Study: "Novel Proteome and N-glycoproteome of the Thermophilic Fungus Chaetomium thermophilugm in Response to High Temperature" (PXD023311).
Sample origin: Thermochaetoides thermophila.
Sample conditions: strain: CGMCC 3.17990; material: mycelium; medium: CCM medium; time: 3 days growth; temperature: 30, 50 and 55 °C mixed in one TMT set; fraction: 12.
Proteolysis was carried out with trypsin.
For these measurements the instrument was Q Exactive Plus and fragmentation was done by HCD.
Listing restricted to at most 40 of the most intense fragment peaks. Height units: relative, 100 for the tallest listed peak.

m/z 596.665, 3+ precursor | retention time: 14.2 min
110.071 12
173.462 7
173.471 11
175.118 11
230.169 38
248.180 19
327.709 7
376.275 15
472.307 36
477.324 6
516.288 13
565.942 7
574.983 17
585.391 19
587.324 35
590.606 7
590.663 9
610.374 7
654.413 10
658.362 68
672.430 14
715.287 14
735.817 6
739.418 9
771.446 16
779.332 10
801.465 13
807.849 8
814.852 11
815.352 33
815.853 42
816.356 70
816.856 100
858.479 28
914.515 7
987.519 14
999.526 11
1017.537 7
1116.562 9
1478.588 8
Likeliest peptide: K(+229.16)NLSEESLAANVQR [0.99]
Mods: a TMT 6/10/11-plex tag on K1
Calculated mass: 1786.9740 Da
Backbone bonds with an ion: 10 of 13
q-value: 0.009
Protein: 60S ribosomal protein L13 (CTHT_0045000, G0S992)
Taxon: Chaetomium thermophilum
Order not shown by the fragments: K1-N2, N11-Q13
Peaks accounted for: 175.118 y1; 516.288 y4; 587.324 y5; 658.362 y6; 771.446 y7; 858.479 y8; 987.519 y9; 1116.562 y10; 472.307 b2; 585.391 b3; 801.465 b5; 1017.537 b7; 654.413 b4-H2O; 327.709 b4-H2O^2; 999.526 b7-H2O; 590.663 prec-H2O^3; 230.169 intact tag